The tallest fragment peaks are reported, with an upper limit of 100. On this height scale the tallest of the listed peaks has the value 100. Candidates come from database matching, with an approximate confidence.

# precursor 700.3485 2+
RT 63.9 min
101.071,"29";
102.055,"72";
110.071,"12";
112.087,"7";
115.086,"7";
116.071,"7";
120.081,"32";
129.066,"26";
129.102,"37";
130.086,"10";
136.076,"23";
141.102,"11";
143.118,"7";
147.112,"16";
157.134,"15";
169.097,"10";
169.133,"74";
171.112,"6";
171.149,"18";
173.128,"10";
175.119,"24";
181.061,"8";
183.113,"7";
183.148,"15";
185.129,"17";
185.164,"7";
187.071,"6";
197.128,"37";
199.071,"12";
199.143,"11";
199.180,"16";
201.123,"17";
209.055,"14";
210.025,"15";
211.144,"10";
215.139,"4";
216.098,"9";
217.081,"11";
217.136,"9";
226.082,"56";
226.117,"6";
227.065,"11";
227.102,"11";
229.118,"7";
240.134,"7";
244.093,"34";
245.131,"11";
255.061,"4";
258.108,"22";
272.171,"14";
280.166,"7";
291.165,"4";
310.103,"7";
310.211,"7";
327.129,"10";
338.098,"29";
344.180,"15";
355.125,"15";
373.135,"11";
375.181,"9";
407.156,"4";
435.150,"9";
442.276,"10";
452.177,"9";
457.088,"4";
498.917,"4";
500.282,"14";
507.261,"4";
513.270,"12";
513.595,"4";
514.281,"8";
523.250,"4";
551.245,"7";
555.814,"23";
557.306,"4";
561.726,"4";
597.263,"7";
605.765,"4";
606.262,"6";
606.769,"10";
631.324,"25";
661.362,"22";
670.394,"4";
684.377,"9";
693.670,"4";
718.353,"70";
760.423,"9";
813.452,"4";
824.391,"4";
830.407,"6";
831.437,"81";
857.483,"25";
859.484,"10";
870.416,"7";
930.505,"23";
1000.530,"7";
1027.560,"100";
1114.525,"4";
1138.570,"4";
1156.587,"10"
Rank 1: ENEPVLSMRPLD
Probability: 0.99
Other possibilities: none close
Elemental formula: C59H98N16O21S | Intensity explained: 39% | Cleavages seen: 8 of 11 | Source protein: Photosystem II CP43 reaction center protein (psbC, G9FIC1) | Neutral mass: 1398.682 Da | Residues the ladder does not order: E1-N2, P10-D12
What each peak is: 344.180 y3; 500.282 y4; 631.324 y5; 718.353 y6; 831.437 y7; 930.505 y8; 1027.560 y9; 514.281 y9++; 1156.587 y10; 244.093 b2; 373.135 b3; 229.118 y2-H2O; 226.082 b2-H2O; 227.065 b2-NH3; 355.125 b3-H2O; 452.177 b4-H2O; 551.245 b5-H2O; 102.055 a1; 216.098 a2; 310.211 internal PVL; 375.181 internal SMR; 112.087 imm. R-NH3

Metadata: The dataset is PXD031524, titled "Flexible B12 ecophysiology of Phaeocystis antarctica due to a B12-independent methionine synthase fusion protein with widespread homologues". Organism: Phaeocystis antarctica. Digestion: trypsin. Acquisition instrument: Q Exactive.